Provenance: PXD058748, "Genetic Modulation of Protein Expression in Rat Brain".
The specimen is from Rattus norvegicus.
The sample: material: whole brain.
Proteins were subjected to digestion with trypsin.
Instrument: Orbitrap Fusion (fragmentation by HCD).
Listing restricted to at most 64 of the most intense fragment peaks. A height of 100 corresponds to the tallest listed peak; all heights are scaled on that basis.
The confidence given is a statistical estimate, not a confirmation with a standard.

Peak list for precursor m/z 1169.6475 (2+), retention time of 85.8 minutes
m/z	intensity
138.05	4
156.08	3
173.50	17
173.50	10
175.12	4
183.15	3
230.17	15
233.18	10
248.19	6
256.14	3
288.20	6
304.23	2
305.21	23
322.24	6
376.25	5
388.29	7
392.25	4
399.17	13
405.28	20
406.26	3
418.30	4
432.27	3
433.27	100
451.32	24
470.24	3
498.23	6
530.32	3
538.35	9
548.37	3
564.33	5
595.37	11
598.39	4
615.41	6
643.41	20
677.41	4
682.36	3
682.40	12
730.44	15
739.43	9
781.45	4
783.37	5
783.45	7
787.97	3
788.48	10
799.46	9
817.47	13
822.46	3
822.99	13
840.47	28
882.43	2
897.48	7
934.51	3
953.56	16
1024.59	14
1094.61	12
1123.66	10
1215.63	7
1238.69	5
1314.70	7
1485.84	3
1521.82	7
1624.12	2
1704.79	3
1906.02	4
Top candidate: (tmtpro)-QPISSPWDVALGTSGSK(tmtpro)
Probability correct: 99%
Other candidates: none close
Mods: a TMTpro tag on the N-terminus and a TMTpro tag on K17; Mass error: -0.9 ppm; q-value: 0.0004; Source protein: NHL repeat containing 2 (Nhlrc2, A0ABK0M4I3); Protein positions: 333-349
Annotated peaks:
138.05	4	unknown
156.08	3	unknown
173.50	17	unknown
173.50	10	unknown
175.12	4	unknown
183.15	3	unknown
230.17	15	unknown
233.18	10	unknown
248.19	6	unknown
256.14	3	unknown
288.20	6	unknown
304.23	2	unknown
305.21	23	intact tag
322.24	6	unknown
376.25	5	unknown
388.29	7	unknown
392.25	4	unknown
399.17	13	int(PWD)
405.28	20	a1
406.26	3	unknown
418.30	4	unknown
432.27	3	unknown
433.27	100	b1
451.32	24	y1
470.24	3	unknown
498.23	6	int(PWDV)
530.32	3	b2
538.35	9	y2
548.37	3	unknown
564.33	5	unknown
595.37	11	y3
598.39	4	unknown
615.41	6	a3
643.41	20	b3
677.41	4	unknown
682.36	3	int(PWDVAL)
682.40	12	y4
730.44	15	b4
739.43	9	unknown
781.45	4	unknown
783.37	5	unknown
783.45	7	y5
787.97	3	unknown
788.48	10	unknown
799.46	9	b5-H2O
817.47	13	b5
822.46	3	y6-H2O
822.99	13	unknown
840.47	28	y6
882.43	2	unknown
897.48	7	unknown
934.51	3	unknown
953.56	16	y7
1024.59	14	y8
1094.61	12	unknown
1123.66	10	y9
1215.63	7	b8
1238.69	5	y10
1314.70	7	b9
1485.84	3	unknown
1521.82	7	y12
1624.12	2	unknown
1704.79	3	unknown
1906.02	4	y16